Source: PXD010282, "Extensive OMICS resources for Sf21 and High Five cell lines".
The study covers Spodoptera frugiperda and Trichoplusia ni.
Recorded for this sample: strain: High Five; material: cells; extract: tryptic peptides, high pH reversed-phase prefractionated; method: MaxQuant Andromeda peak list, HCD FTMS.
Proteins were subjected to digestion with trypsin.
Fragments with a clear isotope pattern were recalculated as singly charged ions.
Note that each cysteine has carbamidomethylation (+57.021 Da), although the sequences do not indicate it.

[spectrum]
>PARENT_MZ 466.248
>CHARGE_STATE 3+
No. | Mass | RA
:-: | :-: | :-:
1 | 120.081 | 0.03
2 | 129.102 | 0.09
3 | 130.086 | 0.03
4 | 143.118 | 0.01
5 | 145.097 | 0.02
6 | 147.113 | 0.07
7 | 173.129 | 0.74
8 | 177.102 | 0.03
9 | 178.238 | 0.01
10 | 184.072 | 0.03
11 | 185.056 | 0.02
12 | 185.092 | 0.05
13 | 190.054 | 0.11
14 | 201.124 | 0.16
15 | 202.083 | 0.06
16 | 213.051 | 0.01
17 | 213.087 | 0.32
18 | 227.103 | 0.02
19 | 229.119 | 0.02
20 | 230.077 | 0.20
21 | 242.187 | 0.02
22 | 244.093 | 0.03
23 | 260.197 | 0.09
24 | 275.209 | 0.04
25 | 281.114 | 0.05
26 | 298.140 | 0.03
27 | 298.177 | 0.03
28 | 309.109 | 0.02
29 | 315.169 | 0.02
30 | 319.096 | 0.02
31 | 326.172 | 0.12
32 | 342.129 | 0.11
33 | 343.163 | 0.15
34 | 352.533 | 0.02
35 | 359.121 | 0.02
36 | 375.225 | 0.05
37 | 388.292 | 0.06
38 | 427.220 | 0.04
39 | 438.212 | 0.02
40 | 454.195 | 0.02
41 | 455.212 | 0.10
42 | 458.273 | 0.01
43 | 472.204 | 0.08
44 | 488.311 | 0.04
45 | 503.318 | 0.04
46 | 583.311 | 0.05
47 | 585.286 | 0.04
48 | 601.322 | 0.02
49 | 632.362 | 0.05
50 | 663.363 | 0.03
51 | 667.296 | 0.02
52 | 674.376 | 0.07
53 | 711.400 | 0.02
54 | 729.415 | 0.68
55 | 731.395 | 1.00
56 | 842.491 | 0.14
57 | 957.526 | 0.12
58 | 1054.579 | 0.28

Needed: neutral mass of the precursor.
1395.722 Da, where the mass equals 3 times (m/z − 1.00728).

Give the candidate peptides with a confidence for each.
1) NDIPDIPEDIKK (near certain)

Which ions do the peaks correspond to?
129.102 y1-H2O, 130.086 y1-NH3, 147.113 y1, 202.083 a2, 213.051 b2-NH3, 230.077 b2, 275.209 y2, 315.169 a3, 326.172 internal DIP, 342.129 internal PED, 343.163 b3, 388.292 y3, 455.212 internal DIPE, 503.318 y4, 583.311 internal PEDIK, 632.362 y5, 667.296 internal PDIPED, 711.400 y6-H2O, 729.415 y6, 842.491 y7, 957.526 y8, 1054.579 y9

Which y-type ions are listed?
y1, y2, y3, y4, y5, y6, y7, y8 and y9.

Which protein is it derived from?
Protein lap4 isoform X1 (LOC118269574, A0A9R0ED79, Spodoptera frugiperda), residues 92 to 103; it is shared, with other genes numbering 1.

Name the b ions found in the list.
b2 and b3.